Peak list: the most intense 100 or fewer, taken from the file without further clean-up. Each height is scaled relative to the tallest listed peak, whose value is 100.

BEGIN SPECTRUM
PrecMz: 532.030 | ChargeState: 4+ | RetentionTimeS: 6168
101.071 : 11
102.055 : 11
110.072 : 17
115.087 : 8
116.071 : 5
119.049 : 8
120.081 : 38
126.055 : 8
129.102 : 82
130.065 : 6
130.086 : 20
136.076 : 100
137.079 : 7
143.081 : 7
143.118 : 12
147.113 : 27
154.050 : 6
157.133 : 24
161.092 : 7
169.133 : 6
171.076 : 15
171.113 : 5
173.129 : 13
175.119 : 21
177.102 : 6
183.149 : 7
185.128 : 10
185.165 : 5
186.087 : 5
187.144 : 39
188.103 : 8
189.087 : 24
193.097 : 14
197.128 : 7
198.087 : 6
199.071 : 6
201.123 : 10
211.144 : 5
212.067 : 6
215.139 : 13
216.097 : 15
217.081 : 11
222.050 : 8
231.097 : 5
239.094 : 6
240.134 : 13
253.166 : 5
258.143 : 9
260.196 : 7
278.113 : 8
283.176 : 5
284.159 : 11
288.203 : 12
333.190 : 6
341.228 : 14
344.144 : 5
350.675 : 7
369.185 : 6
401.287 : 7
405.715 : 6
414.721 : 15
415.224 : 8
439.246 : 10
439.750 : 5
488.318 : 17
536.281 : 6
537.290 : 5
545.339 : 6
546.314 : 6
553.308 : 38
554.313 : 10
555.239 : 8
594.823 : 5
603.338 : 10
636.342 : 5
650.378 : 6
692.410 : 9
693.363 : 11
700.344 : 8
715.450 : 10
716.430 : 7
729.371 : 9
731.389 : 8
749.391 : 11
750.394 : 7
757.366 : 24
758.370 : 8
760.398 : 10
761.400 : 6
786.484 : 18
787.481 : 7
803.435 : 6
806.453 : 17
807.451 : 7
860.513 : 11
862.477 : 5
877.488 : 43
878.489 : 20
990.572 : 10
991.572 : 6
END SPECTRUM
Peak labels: [(102.06, "imm E"), (120.08, "imm F"), (129.10, "y1-18"), (130.09, "y1-17"), (136.08, "imm Y"), (137.08, "imm Y 13C"), (147.11, "y1"), (157.13, "a2"), (185.13, "b2"), (258.14, "y2-18"), (341.23, "b3"), (350.68, "b6^2"), (369.19, "internal-RPD"), (439.25, "y7^2"), (439.75, "y7^2 13C"), (536.28, "b5-17"), (545.34, "y4"), (546.31, "y9^2"), (553.31, "b5"), (554.31, "b5 13C"), (594.82, "y10-17^2"), (603.34, "y10^2"), (636.34, "b6-64"), (692.41, "y5"), (693.36, "b7-64"), (700.34, "b6"), (729.37, "a7"), (757.37, "b7"), (758.37, "b7 13C"), (806.45, "y6"), (807.45, "y6 13C"), (877.49, "y7"), (878.49, "y7 13C"), (990.57, "y8"), (991.57, "y8 13C")]
ID: ALRPDM(ox)GYNTLANFRIEK
ID confidence: 99%
Modifications: oxidation on M6; Calculated mass: 2124.0786 Da; Matched intensity: 51%; Backbone bonds with an ion: 13 of 17; From protein: Serine/threonine-protein kinase Nek7 (NEK7, Q8TDX7); Precursor neutral mass: 2124.091 Da

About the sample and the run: The sample comes from Homo sapiens. Sample details: material: fibroblast cells; treatment: interleukin 1-beta; extract: nuclear protein fraction; method: data-dependent LC-MS/MS, Q Exactive, label-free. Proteolytic enzyme: trypsin. Dissociation method: HCD.